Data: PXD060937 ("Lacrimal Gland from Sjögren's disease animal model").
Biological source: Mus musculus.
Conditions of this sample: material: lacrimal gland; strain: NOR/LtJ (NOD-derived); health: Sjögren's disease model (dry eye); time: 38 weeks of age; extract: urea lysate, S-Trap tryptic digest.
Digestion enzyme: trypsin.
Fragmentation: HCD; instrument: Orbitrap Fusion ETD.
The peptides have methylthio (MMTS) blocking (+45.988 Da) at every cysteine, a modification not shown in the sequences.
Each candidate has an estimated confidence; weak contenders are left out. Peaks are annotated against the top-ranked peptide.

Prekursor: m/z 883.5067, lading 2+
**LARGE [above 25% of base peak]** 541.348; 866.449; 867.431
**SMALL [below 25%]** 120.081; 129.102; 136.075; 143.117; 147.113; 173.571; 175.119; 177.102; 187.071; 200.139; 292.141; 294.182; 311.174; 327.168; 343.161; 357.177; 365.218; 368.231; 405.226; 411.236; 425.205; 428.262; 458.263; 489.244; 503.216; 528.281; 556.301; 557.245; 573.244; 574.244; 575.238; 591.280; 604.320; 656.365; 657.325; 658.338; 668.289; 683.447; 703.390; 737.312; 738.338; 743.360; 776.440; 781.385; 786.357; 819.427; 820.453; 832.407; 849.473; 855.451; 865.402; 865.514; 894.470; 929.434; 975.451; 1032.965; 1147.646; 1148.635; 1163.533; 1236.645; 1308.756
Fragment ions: y1 +K = 147.113, y6 = 683.447, y12 = 1308.756, b4 = 458.263, y1-H2O = 129.102
Match: SLKEPSQEALPVNLLK 60%
Neutral mass: 1764.999 Da